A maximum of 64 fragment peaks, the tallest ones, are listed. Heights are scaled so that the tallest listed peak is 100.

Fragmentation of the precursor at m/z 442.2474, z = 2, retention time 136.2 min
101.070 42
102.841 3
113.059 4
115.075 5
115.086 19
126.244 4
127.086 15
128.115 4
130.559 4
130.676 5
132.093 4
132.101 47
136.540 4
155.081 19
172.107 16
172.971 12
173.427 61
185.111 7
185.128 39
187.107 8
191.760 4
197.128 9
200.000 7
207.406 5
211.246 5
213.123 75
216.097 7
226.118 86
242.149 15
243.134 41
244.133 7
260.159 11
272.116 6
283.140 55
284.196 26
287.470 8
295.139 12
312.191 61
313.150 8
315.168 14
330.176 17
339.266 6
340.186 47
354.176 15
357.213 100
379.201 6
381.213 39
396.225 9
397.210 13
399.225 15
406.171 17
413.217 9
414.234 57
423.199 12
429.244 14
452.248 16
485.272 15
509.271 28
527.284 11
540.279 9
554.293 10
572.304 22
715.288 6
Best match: [Formyl]-ALVSAGPQL, probability 0.80 or none of these, probability 0.20
Observed mass: 882.480 Da
Peaks accounted for: imm(Q) (101.070); int GP-CO (127.086); y1 (132.101); int GP (155.081); a2 (185.128); int VS (187.107); b2 (213.123); int SAG (216.097); int PQ (226.118); y2-H2O (242.149); y2-NH3 (243.134); y2 (260.159); int GPQ (283.140); a3 (284.196); b3 (312.191); int SAGP (313.150); int VSAG (315.168); y3-NH3 (340.186); int AGPQ (354.176); y3 (357.213); b4-H2O (381.213); y4-H2O (396.225); y4-NH3 (397.210); b4 (399.225); y4 (414.234); b5-H2O (452.248); y5 (485.272); b6-H2O (509.271); b6 (527.284); y6-H2O (554.293); y6 (572.304)

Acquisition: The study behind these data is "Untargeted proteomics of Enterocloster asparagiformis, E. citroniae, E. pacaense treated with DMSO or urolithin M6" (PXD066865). Proteolysis was carried out with trypsin. Note that the instrument was Orbitrap Fusion.